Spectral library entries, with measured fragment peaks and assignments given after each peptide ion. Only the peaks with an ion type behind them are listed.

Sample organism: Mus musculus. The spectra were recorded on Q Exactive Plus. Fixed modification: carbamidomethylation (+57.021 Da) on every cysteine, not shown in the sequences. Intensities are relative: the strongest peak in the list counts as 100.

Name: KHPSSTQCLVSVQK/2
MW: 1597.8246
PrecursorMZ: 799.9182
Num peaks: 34
110.071 23 immonium H
129.102 29 y1-H2O+
130.086 3 y1-NH3+
147.113 7 y1+
187.107 2 internal-VS
235.118 7 internal-HP
248.149 6 b2-H2O+
249.135 4 b2-NH3+
257.161 4 y2-H2O+
258.144 7 y2-NH3+
266.160 41 b2+
275.170 8 y2+
374.240 3 y3+
461.269 12 y4+
501.234 2 internal-PSSTQ
520.258 4 b9++
560.345 4 y5+
569.788 3 b10++
604.302 4 b11-H2O++
667.341 19 y12++
718.362 3 b13-NH3++
726.863 17 b13++
735.870 20 y13++
833.455 3 y7+
1039.506 3 b9+
1138.581 6 b10+
1149.606 5 y10+
1207.594 2 b11-H2O+
1236.627 7 y11+
1315.686 4 y12-H2O+
1316.661 3 y12-NH3+
1324.677 5 b12+
1333.676 100 y12+
1452.734 2 b13+
Certainty: 0.99